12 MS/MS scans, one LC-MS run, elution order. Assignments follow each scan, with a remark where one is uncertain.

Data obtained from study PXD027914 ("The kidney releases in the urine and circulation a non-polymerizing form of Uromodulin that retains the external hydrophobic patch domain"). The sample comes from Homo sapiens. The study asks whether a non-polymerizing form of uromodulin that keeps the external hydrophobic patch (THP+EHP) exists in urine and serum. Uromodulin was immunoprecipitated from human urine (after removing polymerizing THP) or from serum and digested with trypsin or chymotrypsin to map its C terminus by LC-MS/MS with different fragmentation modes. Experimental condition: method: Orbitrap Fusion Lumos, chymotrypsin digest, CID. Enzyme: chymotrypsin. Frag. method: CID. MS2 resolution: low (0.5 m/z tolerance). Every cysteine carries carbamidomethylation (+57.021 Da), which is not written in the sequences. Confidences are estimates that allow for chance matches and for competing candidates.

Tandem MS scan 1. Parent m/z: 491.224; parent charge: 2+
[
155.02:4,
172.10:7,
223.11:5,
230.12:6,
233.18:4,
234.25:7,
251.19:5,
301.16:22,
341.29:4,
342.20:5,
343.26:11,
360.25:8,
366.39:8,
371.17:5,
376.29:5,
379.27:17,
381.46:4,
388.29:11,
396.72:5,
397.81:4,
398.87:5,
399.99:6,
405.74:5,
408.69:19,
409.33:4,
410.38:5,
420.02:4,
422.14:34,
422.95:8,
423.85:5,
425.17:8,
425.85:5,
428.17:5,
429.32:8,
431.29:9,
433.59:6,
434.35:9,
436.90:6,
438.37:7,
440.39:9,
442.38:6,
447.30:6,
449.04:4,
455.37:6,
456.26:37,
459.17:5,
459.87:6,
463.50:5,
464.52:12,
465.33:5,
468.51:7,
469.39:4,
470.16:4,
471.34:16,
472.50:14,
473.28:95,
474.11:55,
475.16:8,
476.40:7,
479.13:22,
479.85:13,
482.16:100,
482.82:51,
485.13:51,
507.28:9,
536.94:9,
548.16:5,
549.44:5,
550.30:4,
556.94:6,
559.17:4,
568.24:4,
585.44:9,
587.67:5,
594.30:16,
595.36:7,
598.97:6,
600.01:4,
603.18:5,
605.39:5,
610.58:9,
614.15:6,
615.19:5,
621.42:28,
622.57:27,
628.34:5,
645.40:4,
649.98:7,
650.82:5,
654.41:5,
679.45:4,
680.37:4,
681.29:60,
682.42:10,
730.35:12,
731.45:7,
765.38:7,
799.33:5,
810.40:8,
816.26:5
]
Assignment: NGESSQGRF
Chance of being right: 99%
PTMs: none
Backbone bonds with an ion: 7 of 8
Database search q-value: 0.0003
Interpreted peaks: {"155.02": "b2-NH3", "172.10": "b2", "301.16": "b3", "371.17": "b4-NH3", "379.27": "y3", "388.29": "b4", "408.69": "b8++", "434.35": "y8++", "482.16": "p-H2O++", "507.28": "y4", "594.30": "y5", "595.36": "y5 iso1", "603.18": "b6", "681.29": "y6", "682.42": "y6 iso1", "799.33": "b8-NH3", "810.40": "y7"}

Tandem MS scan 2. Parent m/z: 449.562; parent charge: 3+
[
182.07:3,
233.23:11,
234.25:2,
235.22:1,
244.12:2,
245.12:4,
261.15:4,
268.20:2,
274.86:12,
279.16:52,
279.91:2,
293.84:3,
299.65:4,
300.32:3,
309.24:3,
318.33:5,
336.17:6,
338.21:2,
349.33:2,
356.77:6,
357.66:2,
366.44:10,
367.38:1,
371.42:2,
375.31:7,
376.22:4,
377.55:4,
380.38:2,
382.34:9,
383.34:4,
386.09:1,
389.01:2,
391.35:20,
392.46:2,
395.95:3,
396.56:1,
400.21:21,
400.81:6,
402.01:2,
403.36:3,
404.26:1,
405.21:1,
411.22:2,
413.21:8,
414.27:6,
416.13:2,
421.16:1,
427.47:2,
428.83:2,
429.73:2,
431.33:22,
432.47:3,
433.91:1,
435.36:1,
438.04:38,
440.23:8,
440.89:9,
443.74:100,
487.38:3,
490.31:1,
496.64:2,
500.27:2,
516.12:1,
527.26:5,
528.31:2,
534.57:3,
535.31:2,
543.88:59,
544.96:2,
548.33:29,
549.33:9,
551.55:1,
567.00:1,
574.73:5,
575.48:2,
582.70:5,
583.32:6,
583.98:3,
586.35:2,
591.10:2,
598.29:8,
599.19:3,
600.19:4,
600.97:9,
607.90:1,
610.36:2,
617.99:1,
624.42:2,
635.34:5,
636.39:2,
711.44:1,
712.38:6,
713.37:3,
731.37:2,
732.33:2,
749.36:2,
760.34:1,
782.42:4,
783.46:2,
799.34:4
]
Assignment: KDPDAANSPIRY
Chance of being right: 99%
PTMs: none
Backbone bonds with an ion: 6 of 11
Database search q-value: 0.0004
Interpreted peaks: {"182.07": "y1", "244.12": "b2", "274.86": "y4++", "366.44": "y6-H2O++", "391.35": "b8-H2O++", "400.21": "b8++", "443.74": "p-H2O+++", "527.26": "b5", "528.31": "b5 iso1", "548.33": "y4", "549.33": "y4 iso1", "598.29": "b6", "599.19": "b6 iso1", "600.97": "y11-H2O++", "635.34": "y5", "636.39": "y5 iso1", "712.38": "b7", "713.37": "b7 iso1", "749.36": "y6", "799.34": "b8"}

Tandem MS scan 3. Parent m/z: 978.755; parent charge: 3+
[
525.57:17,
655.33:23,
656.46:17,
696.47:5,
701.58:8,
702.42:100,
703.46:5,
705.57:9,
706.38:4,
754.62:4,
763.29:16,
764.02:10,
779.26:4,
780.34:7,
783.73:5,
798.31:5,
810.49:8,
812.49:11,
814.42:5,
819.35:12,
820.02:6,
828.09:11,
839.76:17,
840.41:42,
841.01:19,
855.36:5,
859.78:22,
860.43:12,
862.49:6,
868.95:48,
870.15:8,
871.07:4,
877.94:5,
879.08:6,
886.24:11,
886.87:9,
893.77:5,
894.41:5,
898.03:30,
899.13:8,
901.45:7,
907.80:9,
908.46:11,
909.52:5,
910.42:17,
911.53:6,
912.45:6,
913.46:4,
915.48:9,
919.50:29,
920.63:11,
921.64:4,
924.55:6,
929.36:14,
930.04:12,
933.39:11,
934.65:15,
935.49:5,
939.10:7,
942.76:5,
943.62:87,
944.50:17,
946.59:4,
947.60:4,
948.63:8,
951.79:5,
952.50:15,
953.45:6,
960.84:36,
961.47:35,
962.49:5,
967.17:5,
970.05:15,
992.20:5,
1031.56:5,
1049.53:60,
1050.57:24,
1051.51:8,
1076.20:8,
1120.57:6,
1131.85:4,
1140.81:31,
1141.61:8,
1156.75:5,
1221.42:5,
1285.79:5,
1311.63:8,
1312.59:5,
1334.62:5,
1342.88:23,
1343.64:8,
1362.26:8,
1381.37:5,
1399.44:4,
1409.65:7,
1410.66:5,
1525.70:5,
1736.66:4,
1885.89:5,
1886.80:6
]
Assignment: HLNEEGTRCVDVDECAPPAEPCGKGH
Chance of being right: 99%
PTMs: only the fixed ones
Backbone bonds with an ion: 13 of 25
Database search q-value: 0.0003
Interpreted peaks: {"525.57": "y10++", "655.33": "y6", "705.57": "y13++", "812.49": "y15++", "819.35": "b14-NH3++ or b14-H2O++", "828.09": "b14++", "855.36": "y8", "907.80": "b15++", "910.42": "y17-H2O++", "919.50": "y17++ or b8-H2O", "933.39": "y25+++", "934.65": "b16-H2O++ or y9-H2O", "943.62": "b16++", "952.50": "y9", "953.45": "y9 iso1", "992.20": "b17++", "1049.53": "y10", "1050.57": "y10 iso1", "1076.20": "b19++", "1120.57": "y11", "1140.81": "b20++", "1156.75": "y21++", "1285.79": "y23++", "1311.63": "b11", "1312.59": "b11 iso1", "1342.88": "y24++", "1409.65": "y13", "1525.70": "b13", "1885.89": "b16", "1886.80": "b16 iso1"}

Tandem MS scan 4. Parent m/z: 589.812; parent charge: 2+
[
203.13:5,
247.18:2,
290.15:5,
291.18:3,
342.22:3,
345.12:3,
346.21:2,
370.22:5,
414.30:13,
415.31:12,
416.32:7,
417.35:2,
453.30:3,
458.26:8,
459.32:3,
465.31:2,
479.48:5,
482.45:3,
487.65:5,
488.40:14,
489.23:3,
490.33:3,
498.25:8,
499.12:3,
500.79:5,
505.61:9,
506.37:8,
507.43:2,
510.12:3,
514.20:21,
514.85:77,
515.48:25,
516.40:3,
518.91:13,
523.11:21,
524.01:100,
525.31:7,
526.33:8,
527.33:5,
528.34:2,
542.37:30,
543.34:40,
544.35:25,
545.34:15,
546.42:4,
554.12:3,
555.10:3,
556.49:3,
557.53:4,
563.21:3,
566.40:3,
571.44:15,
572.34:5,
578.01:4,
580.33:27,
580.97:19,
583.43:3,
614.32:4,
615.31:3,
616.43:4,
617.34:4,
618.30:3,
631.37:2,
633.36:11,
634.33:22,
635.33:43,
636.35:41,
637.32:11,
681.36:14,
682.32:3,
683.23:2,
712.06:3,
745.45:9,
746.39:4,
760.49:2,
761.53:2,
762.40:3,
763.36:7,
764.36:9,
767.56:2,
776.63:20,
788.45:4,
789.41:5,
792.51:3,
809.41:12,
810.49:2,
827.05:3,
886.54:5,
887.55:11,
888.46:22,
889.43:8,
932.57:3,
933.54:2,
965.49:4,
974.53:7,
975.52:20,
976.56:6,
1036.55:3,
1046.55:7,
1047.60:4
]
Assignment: AAAGVQHPSLDL
Chance of being right: 75%
Alternatives: something unlisted, 25%
Interpreted peaks: {"247.18": "y2", "370.22": "b5", "498.25": "b6", "499.12": "b6 iso1", "518.91": "y10++", "526.33": "y5-H2O", "580.97": "p-H2O++", "635.33": "b7", "681.36": "y6", "682.32": "y6 iso1", "809.41": "y7", "810.49": "y7 iso1", "932.57": "b10", "965.49": "y9", "1036.55": "y10"}

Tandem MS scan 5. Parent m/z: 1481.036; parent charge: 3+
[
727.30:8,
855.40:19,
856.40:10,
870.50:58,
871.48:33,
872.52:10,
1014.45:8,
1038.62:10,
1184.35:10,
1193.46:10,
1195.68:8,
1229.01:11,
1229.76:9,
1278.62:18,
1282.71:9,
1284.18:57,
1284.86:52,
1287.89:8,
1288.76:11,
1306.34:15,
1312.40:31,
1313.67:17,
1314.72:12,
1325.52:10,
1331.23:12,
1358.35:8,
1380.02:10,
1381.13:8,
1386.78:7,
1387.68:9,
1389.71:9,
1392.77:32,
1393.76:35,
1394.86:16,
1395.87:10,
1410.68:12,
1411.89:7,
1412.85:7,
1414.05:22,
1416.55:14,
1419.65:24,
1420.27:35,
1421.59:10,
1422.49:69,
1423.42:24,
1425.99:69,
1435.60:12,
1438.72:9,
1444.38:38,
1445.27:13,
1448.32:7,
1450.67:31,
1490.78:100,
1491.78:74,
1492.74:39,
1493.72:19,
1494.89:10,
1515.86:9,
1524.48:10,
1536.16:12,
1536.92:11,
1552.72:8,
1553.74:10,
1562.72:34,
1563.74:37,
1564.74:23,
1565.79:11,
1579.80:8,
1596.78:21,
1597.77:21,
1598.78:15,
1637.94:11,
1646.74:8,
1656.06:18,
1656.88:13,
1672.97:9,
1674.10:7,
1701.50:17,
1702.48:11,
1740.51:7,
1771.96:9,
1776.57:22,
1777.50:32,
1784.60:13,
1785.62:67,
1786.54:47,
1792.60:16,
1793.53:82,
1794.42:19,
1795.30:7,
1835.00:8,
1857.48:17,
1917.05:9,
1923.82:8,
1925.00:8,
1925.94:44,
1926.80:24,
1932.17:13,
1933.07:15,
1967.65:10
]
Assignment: TCNVDHKPSN(deam)TKVDKTVERKCCVECPPCPAPPVAGPSVF as its M+2 isotope
Chance of being right: 50%
Alternatives: TCNVDHKPSNTKVDKTVERKCCVECPPCPAPPVAGPSVF as its M+3 isotope, 30%; TCN(deam)VDHKPSNTKVDKTVERKCCVECPPCPAPPVAGPSVF as its M+2 isotope, 10%
Deamidation and a 13C precursor both add about 1 Da.
Interpreted peaks for the leading candidate: {"727.30": "b6", "855.40": "b7", "856.40": "b7 iso1", "870.50": "y9", "871.48": "y9 iso1", "1038.62": "y11", "1193.46": "y21++", "1284.18": "y34+++", "1312.40": "b34+++", "1331.23": "b35+++", "1380.02": "b23++", "1392.77": "y14", "1393.76": "y37+++", "1421.59": "y25++", "1444.38": "b24++", "1524.48": "b25++", "1552.72": "y15", "1563.74": "b26-H2O++", "1579.80": "b14-H2O", "1701.50": "b28++", "1776.57": "b30-H2O++", "1785.62": "b30++", "1932.17": "b33++", "1967.65": "b34++"}

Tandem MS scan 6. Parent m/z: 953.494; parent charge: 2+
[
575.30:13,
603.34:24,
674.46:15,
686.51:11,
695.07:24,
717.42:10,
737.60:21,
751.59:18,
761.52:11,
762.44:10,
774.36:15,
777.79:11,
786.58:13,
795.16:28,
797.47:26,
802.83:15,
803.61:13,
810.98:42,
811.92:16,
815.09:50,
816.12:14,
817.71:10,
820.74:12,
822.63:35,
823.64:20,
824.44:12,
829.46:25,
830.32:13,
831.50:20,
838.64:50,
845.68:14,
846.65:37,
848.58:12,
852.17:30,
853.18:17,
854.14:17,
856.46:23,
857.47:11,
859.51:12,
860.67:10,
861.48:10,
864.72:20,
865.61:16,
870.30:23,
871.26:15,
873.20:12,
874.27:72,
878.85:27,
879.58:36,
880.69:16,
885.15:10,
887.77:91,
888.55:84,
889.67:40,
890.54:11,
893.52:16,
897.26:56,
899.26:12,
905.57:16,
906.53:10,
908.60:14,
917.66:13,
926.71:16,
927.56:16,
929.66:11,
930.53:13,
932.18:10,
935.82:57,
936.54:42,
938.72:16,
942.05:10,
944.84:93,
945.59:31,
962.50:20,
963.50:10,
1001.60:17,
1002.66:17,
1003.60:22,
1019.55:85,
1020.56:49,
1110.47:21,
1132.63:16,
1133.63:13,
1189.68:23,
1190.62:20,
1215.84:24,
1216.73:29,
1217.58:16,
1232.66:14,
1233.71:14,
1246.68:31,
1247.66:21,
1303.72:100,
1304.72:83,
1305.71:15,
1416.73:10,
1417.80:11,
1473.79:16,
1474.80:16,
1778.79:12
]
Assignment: KGSCGIGGGIGGGSSRISSVL
Chance of being right: 99%
PTMs: only the fixed ones
Backbone bonds with an ion: 13 of 20
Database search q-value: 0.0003
Interpreted peaks: {"575.30": "a6", "603.34": "b6", "674.46": "y6", "717.42": "b8", "737.60": "y17++", "761.52": "y7", "774.36": "b9", "831.50": "y8-NH3", "838.64": "b19++", "848.58": "y8", "859.51": "a10", "905.57": "y9", "906.53": "y9 iso1", "944.84": "p-H2O++", "962.50": "y10", "963.50": "y10 iso1", "1001.60": "b12 or y11-H2O", "1019.55": "y11", "1020.56": "y11 iso1", "1132.63": "y12", "1133.63": "y12 iso1", "1189.68": "y13", "1190.62": "y13 iso1", "1232.66": "b15", "1233.71": "b15 iso1", "1246.68": "y14", "1247.66": "y14 iso1", "1303.72": "y15", "1304.72": "y15 iso1", "1416.73": "y16", "1417.80": "y16 iso1", "1473.79": "y17", "1474.80": "y17 iso1"}

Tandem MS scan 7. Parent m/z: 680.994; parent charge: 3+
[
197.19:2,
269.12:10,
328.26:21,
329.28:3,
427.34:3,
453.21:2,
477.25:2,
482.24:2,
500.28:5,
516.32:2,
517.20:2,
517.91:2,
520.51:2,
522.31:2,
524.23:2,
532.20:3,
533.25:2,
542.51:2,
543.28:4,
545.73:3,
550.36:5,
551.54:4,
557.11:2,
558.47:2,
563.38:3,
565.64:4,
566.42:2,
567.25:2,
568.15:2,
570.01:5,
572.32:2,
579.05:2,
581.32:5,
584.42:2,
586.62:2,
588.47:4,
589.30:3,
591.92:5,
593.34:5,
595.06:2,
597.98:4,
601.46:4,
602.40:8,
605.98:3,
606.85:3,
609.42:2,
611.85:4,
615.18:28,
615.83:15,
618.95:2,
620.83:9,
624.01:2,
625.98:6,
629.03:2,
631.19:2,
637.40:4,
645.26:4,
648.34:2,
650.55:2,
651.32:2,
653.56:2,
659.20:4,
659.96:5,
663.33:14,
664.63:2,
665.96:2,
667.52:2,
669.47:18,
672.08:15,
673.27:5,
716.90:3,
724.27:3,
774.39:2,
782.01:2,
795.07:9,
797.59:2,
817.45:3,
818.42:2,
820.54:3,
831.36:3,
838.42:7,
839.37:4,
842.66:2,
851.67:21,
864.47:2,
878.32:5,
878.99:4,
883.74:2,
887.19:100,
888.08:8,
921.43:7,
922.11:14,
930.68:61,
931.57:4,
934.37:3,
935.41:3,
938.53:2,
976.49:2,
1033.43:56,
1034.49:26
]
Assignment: SGNEKVTMQ(deam)NLNDRLASY
Chance of being right: 45%
Alternatives: SGN(deam)EKVTMQNLNDRLASY, 30%; SGNEKVTMQN(deam)LNDRLASY, 15%
The peaks do not settle the modification site.
Interpreted peaks for the leading candidate: {"269.12": "y2", "516.32": "b5", "597.98": "y10++", "602.40": "b11++", "609.42": "y5", "615.18": "b6", "620.83": "b17+++", "663.33": "y11++", "716.90": "b13++", "724.27": "y6", "795.07": "b14++", "838.42": "y7", "839.37": "y7 iso1", "851.67": "b15++", "887.19": "b16++", "930.68": "b17++"}

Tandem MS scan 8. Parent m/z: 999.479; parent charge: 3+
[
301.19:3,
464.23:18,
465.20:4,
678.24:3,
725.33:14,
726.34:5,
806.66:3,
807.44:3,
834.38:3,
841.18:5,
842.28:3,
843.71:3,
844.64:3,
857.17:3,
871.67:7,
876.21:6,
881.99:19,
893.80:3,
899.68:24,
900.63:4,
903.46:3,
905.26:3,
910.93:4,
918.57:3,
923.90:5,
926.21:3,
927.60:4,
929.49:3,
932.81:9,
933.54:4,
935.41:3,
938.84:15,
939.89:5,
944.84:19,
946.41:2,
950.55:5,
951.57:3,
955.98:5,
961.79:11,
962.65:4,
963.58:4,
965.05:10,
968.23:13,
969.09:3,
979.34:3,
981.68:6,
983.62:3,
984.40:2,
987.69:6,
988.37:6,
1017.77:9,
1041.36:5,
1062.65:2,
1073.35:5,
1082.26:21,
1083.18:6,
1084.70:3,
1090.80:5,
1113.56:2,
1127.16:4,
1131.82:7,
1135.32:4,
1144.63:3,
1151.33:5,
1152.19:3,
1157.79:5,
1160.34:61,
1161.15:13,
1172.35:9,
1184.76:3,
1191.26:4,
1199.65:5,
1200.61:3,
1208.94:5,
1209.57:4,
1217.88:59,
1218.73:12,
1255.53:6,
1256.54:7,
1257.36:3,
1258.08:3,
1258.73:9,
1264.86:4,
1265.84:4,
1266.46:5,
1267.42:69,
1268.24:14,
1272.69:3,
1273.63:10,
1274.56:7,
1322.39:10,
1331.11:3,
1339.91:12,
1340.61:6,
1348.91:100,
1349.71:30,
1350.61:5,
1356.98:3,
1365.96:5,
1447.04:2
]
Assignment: NWYVDGVEVHNAKTKPREEQFN(deam)STF
Chance of being right: 85%
Alternatives: NWYVDGVEVHNAKTKPREEQ(deam)FNSTF, 10%
The peaks do not settle the modification site.
PTMs: deamidation on N22
Backbone bonds with an ion: 13 of 24
Interpreted peaks for the leading candidate: {"301.19": "b2", "464.23": "b3", "465.20": "b3 iso1", "678.24": "b5", "834.38": "b7", "881.99": "b22+++", "899.68": "y15++ or y23+++", "944.84": "b24+++", "946.41": "b8-NH3", "961.79": "y24+++", "968.23": "y16++", "1017.77": "y17++", "1082.26": "y18++", "1127.16": "b19++", "1160.34": "y20++", "1199.65": "b10", "1200.61": "b10 iso1", "1217.88": "y21++", "1255.53": "y10", "1267.42": "y22++", "1322.39": "b22++", "1339.91": "y23-H2O++", "1348.91": "y23++"}

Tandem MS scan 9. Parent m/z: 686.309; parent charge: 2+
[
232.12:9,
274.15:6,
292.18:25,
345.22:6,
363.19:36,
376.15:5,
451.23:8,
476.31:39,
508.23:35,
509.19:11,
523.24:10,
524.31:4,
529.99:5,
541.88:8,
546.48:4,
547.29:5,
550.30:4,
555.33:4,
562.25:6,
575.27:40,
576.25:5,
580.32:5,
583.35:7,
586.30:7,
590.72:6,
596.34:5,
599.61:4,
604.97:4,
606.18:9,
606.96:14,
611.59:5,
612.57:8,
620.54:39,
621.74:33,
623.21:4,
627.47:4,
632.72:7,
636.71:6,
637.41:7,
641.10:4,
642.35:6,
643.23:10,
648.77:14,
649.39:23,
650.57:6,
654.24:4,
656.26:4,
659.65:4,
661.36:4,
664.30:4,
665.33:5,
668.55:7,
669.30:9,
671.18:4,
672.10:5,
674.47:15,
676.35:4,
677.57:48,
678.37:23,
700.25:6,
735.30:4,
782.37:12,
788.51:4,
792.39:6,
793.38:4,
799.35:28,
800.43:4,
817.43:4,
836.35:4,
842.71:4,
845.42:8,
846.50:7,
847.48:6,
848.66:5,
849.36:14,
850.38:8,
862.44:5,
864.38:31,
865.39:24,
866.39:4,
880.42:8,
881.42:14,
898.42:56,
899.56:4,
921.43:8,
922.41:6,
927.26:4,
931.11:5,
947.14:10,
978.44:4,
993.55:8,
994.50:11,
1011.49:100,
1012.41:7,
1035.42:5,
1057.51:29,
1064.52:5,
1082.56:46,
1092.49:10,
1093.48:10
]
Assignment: FGGGGFGGGGIGGGGFGG
Chance of being right: 90%
PTMs: none
Backbone bonds with an ion: 8 of 17
Interpreted peaks: {"451.23": "y6", "508.23": "y7", "509.19": "y7 iso1", "523.24": "b6", "524.31": "b6 iso1", "562.25": "b7-H2O", "580.32": "b7", "637.41": "b8", "676.35": "b9-H2O", "677.57": "p-H2O++", "678.37": "y9", "735.30": "y10", "792.39": "y11", "849.36": "y12", "850.38": "y12 iso1", "864.38": "b11", "921.43": "b12", "978.44": "b13", "1064.52": "a15", "1092.49": "b15"}

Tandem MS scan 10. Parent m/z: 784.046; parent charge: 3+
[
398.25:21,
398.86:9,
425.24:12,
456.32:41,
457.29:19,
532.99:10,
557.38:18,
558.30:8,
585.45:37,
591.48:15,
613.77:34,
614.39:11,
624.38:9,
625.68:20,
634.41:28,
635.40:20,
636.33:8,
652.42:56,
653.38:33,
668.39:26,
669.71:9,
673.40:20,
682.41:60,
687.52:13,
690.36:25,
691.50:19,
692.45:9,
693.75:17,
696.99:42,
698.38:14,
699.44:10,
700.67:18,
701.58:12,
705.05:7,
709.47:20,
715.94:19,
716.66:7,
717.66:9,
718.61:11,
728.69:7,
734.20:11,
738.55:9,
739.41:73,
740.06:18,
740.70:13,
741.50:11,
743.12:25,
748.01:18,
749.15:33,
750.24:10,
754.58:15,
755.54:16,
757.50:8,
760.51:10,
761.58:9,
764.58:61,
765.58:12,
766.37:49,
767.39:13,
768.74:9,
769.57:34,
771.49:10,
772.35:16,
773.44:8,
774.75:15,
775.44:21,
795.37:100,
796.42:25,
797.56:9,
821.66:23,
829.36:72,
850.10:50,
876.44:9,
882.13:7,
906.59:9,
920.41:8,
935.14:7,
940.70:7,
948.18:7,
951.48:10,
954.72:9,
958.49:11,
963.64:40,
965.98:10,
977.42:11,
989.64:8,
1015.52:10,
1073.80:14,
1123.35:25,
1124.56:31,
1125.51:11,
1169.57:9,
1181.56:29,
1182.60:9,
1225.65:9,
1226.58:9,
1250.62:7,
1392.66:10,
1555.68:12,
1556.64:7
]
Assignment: GGPGGVGGLGGPGGFGPGGYPGGIHEVS
Chance of being right: 99%
PTMs: none
Backbone bonds with an ion: 17 of 27
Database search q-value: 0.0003
Interpreted peaks: {"398.25": "y8++", "425.24": "b6", "585.45": "y12++", "591.48": "b16++", "613.77": "y13++", "624.38": "a9", "652.42": "b9", "668.39": "b18++", "687.52": "y14++", "696.99": "b19++", "698.38": "y7", "709.47": "b10", "715.94": "y15++", "766.37": "b11", "767.39": "b11 iso1", "769.57": "b20-H2O++", "795.37": "y8", "796.42": "y8 iso1", "821.66": "y18++", "850.10": "y19++", "906.59": "y20++", "920.41": "b13", "935.14": "y21++", "940.70": "b24++", "958.49": "y9", "963.64": "y22++", "977.42": "b14", "1015.52": "y10", "1073.80": "b26++", "1123.35": "b27++", "1124.56": "b15", "1125.51": "b15 iso1", "1169.57": "y12", "1181.56": "b16", "1182.60": "b16 iso1", "1226.58": "y13", "1250.62": "a17", "1392.66": "b19", "1555.68": "b20", "1556.64": "b20 iso1"}

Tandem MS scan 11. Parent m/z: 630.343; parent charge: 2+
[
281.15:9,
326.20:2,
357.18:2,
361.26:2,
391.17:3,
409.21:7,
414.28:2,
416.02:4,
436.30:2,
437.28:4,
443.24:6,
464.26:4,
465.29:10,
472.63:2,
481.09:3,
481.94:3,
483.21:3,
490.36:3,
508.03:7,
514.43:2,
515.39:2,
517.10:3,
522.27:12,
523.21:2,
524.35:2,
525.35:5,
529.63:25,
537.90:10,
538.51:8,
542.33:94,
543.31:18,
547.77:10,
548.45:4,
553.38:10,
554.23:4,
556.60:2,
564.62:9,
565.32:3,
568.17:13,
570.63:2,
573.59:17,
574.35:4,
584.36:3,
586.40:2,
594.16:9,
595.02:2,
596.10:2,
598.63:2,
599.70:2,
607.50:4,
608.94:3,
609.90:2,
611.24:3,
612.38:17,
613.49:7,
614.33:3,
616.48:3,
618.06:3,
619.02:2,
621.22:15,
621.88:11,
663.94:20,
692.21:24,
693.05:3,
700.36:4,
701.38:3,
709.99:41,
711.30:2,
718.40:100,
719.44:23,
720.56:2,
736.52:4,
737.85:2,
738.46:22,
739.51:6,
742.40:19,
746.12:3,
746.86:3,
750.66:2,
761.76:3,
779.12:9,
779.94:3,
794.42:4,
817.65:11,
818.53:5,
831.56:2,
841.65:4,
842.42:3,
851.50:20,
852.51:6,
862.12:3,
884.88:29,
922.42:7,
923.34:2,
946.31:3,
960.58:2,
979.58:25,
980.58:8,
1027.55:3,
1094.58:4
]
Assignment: KQWVPVLQDF
Chance of being right: 99%
PTMs: none
Backbone bonds with an ion: 6 of 9
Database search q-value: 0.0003
Interpreted peaks: {"281.15": "y2", "391.17": "y3-H2O", "409.21": "y3", "443.24": "b3", "514.43": "a4", "522.27": "y4", "523.21": "y4 iso1", "525.35": "b4-NH3", "542.33": "b4", "543.31": "b4 iso1", "700.36": "y6-H2O", "718.40": "y6", "719.44": "y6 iso1", "738.46": "b6", "739.51": "b6 iso1", "851.50": "b7", "852.51": "b7 iso1", "979.58": "b8", "980.58": "b8 iso1", "1094.58": "b9"}

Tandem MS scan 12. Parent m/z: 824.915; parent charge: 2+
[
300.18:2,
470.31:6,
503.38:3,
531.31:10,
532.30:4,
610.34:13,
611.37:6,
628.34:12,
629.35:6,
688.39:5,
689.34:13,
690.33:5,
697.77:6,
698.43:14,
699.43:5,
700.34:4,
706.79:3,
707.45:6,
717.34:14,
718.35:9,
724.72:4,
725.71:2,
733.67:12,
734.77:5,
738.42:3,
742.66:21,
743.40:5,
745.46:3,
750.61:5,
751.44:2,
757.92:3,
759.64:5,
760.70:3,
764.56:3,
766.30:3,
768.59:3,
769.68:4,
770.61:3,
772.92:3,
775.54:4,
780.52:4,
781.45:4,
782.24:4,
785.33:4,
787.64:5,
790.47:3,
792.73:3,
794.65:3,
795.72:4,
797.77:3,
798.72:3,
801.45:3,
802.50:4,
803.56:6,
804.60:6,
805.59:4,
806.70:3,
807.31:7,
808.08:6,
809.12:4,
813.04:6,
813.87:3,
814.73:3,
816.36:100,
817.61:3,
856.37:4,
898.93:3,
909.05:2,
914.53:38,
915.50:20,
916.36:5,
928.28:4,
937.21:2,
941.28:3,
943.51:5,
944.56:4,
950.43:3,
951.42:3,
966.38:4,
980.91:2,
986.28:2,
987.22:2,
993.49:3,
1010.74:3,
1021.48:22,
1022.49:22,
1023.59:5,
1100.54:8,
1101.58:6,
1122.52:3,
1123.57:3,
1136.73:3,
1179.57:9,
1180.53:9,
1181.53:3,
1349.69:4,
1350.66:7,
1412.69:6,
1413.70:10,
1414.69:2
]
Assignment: GEIGLGTPPQN(deam)FTVAF
Chance of being right: 70%
Alternatives: GEIGLGTPPQ(deam)NFTVAF, 20%
The peaks do not settle the modification site.
Interpreted peaks for the leading candidate: {"300.18": "b3", "470.31": "b5", "610.34": "b7-H2O", "611.37": "b7-H2O iso1", "628.34": "b7", "629.35": "b7 iso1", "707.45": "b8-H2O", "816.36": "p-H2O++", "950.43": "b10", "1021.48": "y9", "1122.52": "y10", "1123.57": "y10 iso1", "1179.57": "y11", "1349.69": "y13", "1412.69": "b14"}